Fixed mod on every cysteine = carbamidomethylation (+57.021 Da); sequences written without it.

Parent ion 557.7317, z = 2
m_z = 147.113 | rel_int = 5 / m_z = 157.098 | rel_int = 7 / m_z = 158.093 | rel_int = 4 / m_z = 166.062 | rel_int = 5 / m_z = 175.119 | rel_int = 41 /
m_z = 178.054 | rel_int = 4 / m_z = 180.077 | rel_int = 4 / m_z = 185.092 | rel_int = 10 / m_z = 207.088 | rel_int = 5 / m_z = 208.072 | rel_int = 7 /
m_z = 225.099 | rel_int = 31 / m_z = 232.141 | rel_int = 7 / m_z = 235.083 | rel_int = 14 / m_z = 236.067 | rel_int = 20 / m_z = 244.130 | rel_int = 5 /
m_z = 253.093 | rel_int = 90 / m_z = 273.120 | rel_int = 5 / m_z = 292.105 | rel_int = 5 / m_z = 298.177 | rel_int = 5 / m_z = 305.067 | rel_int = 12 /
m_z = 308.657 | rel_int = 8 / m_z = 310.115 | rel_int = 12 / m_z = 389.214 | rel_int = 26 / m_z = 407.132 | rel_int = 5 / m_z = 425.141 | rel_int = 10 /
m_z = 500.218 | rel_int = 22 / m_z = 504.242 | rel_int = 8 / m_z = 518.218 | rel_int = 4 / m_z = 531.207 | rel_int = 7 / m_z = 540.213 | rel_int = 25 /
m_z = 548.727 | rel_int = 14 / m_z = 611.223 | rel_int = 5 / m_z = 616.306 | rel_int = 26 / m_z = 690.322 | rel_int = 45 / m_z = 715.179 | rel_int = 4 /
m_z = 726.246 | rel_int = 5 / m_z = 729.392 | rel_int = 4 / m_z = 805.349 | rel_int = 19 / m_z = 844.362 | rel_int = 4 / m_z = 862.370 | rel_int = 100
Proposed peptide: DHGDWDVDR
Certainty: firm
Competing matches: none
PTMs: none
Calculated mass: 1113.4476 Da
Matched intensity: 73%
Bonds covered: 7 of 8
Source protein: Protein CREG1 (Creg1, O88668)
Location: 36-44
Order not shown by the fragments: V7-D8
Fragment annotation: 158.093 is y1-NH3, 175.119 is y1, 225.099 is a2, 235.083 is b2-H2O, 253.093 is b2, 273.120 is y2-NH3, 292.105 is b3-H2O, 310.115 is b3, 389.214 is y3, 407.132 is b4-H2O, 425.141 is b4, 500.218 is y8++, 504.242 is y4, 548.727 is p-H2O++, 611.223 is b5, 690.322 is y5, 726.246 is b6, 805.349 is y6, 844.362 is y7-H2O, 862.370 is y7

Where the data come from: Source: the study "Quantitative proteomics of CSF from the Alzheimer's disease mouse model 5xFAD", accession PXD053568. Organism: Mus musculus. Sample conditions: material: cerebrospinal fluid. Cleavage enzyme: trypsin. Spectra were acquired by HCD fragmentation; the instrument was Q Exactive HF.